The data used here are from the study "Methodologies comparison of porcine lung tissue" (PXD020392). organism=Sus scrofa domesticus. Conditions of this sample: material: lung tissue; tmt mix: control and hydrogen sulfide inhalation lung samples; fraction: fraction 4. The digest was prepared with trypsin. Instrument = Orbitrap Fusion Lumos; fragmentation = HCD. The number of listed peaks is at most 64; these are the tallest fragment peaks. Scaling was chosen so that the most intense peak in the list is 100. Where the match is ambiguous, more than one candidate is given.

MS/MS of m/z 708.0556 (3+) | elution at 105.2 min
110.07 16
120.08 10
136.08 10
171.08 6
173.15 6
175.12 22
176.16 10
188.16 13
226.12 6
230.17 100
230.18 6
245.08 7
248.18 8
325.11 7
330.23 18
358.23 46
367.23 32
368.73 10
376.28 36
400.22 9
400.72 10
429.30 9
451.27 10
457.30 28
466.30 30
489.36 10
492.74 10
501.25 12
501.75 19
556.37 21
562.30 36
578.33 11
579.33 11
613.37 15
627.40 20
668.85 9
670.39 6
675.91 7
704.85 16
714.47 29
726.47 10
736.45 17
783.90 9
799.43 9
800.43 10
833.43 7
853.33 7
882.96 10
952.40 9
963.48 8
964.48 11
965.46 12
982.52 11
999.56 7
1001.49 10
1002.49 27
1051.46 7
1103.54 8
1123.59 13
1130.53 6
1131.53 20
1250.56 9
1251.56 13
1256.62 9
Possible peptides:
1. (tmt)-QVVAVTGDGTNDGPALK(tmt) with a sodium ion in place of a proton (+21.982 Da) (unlocalised) (prob. 0.90)
Precursor neutral mass: 2121.145 Da
Ion assignments:
mz,ion
226.12,internal GPA
230.17,tag ion
330.23,a1+
358.23,b1+
376.28,y1+
429.30,a2+
457.30,b2+
489.36,y2+
556.37,b3+
562.30,y9++
627.40,b4+
714.47,y5+
726.47,b5+
783.90,y14++
833.43,y15++
882.96,y16++
999.56,b8+
1123.59,y9+